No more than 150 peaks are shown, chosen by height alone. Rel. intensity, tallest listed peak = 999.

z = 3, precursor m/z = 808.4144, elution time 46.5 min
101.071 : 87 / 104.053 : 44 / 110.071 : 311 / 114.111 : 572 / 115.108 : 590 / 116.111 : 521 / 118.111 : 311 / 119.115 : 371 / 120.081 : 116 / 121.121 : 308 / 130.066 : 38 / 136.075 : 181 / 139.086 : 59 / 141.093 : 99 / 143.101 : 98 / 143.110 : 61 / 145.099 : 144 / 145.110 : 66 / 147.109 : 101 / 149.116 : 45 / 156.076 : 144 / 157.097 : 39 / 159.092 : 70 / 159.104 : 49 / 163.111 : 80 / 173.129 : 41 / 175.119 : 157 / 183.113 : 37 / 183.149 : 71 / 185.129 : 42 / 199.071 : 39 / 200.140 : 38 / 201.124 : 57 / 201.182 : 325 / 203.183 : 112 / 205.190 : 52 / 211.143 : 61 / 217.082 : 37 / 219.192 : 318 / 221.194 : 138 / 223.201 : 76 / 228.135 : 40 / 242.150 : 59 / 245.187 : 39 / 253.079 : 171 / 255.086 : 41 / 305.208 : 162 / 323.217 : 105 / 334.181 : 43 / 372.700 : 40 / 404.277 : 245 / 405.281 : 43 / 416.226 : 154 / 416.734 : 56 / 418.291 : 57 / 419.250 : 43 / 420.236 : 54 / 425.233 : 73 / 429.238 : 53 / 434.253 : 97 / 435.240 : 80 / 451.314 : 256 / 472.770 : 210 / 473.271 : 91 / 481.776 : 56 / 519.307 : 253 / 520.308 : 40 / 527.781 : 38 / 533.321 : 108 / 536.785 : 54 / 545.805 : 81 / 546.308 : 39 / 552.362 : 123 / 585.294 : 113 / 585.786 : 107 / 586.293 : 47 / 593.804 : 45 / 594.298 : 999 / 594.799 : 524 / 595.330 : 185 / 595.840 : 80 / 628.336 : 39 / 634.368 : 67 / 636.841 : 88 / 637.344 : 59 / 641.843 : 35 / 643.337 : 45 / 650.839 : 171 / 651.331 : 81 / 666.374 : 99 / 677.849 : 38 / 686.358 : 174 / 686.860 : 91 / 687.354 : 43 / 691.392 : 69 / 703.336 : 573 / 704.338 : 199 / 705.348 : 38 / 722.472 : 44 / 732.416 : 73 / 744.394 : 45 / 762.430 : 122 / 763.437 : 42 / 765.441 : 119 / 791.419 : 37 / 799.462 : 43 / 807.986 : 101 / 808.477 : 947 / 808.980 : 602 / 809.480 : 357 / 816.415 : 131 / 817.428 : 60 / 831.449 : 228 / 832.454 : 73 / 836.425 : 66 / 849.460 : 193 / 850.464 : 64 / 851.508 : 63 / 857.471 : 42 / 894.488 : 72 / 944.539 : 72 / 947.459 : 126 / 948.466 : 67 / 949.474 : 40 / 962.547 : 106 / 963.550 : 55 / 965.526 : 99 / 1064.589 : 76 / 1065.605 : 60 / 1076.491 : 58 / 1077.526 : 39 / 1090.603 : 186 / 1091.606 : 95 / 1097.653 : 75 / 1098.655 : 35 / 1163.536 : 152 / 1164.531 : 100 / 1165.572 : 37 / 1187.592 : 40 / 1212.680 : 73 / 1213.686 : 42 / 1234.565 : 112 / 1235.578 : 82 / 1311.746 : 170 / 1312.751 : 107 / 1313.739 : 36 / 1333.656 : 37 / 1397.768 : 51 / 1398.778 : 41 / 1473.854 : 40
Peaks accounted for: imm Q 101.071, imm M 104.053, reporter 114.111, reporter 115.108, reporter 116.111, reporter 118.111, reporter 119.115, reporter 121.121, y1 175.119, b1 434.253, b2 533.321, b3 634.368, b4 691.392, y6 703.336, y6 13C 704.338, b5 762.430, b5 13C 763.437, y7 816.415, b6-H2O 831.449, b6-H2O 13C 832.454, b6 849.460, b6 13C 850.464, b7-H2O 944.539, y8 947.459, y8 13C 948.466, y8 13C2 949.474, b7 962.547, b7 13C 963.550, y9 1076.491, b8 1090.603, b8 13C 1091.606, y10 1163.536, y10 13C 1164.531, y11 1234.565, y11 13C 1235.578, y12 1333.656
Peptide call: (itraq8)-EVTGASIQVASEMLPNSTER
Assignment confidence: near certain
Calculated mass: 2422.2317 Da
Error: -4.2 ppm
Bond coverage: 15 of 19
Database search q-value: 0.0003
Protein: Putative poly(RC)-binding protein 3 isoform X1 (C7M84_000177, A0A3R7PYJ5)
Residues: 202-221
Organism: Penaeus vannamei
Order taken from the database: P15-E19
Probable second peptide in the scan: (itraq8)-VDFVEAVTK(itraq8), charge 2, m/z 808.48; its peaks: y1 451.314, b2 519.307, y2 552.362, b3 666.374, y4 722.472, b4 765.441, y5 851.508, b5 894.488, b6 965.526, b7 1064.589, y7 1097.653, y8 1212.680

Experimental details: Origin (species): Penaeus vannamei. Sample details: material: hepatopancreas; treatment: white spot syndrome virus infection; time: 12 h post infection. Peptides were generated by digestion with trypsin. The experiment used Q Exactive HF as its mass spectrometer.